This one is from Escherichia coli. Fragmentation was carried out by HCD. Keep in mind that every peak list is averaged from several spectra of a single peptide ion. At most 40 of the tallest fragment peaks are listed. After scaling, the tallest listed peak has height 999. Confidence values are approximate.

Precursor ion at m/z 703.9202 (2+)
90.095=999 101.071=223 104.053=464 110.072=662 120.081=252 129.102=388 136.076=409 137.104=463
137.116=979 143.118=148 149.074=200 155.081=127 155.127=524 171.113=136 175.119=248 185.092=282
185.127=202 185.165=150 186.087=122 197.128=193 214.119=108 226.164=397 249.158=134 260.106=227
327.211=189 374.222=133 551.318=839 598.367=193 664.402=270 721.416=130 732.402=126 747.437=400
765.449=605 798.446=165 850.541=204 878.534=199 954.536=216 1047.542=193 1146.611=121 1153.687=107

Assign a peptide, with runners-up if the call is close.
VR(+10.01)GLDITITTTAK(+8.01)
Estimated probability: 99%
Runners-up: none

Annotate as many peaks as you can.
mz,ion
137.116,y1-H2O
155.127,y1
226.164,y2
249.158,b2-NH3
327.211,y3
374.222,b7-H2O++
551.318,b5
664.402,b6
747.437,b7-H2O
765.449,b7
850.541,a8
878.534,b8

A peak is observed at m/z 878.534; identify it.
m/z 878.534 is b8: the first 8 residues (VRGLDITI), charge 1+.

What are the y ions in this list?
y1, y2 and y3.

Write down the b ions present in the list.
b5, b6, b7 and b8.

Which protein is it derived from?
Large ribosomal subunit protein uL5 (rplE, P62399), residues 149 to 161.